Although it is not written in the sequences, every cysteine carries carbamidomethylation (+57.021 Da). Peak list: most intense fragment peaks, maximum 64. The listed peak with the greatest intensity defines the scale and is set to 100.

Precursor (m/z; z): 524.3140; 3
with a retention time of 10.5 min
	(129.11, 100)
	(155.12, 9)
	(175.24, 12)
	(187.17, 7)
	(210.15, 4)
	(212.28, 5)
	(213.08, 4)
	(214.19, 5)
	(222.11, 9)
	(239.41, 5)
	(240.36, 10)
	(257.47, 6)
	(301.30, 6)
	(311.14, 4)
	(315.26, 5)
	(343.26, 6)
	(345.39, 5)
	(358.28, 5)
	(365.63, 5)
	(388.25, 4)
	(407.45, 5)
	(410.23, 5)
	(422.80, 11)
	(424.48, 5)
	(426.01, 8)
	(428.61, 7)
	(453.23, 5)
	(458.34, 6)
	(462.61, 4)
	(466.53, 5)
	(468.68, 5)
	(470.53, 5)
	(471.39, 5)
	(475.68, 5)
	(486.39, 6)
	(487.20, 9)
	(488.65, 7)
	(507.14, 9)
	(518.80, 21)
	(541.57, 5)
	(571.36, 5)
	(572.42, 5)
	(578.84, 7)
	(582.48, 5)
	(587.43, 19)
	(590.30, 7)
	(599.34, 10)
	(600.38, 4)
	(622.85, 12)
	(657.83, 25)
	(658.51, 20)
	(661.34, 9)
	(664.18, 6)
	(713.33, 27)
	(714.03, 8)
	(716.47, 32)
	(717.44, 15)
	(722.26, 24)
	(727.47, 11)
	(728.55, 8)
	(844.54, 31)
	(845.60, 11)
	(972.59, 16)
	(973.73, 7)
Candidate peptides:
1) ENELLQKKITNLK [0.90]
Modifications: none
Monoisotopic mass: 1569.9090 Da
Precursor error: +7.1 ppm
Share of listed intensity explained: 38%
Bond coverage: 3 of 12
Source protein: Girdin (CCDC88A, Q3V6T2)
Order not fixed by the main ion series: E1-L5, K8-K13
Marked peaks: 716.47 is y6 | 844.54 is y7 | 422.80 is y7++ | 972.59 is y8 | 487.20 is y8++ | 599.34 is b5 | 727.47 is b6 | 129.11 is y1-H2O | 600.38 is b5 isotope | 717.44 is y6 isotope | 845.60 is y7 isotope | 973.73 is y8 isotope

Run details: Origin (species): Homo sapiens. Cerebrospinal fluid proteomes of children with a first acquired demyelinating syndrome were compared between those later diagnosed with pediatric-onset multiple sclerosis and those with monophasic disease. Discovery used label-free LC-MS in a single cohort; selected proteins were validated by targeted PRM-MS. Sample conditions: material: cerebrospinal fluid; time: first demyelinating attack. Proteolysis was carried out with trypsin. Data were collected on Orbitrap Fusion. Fragment m/z values are accurate only to about 0.5.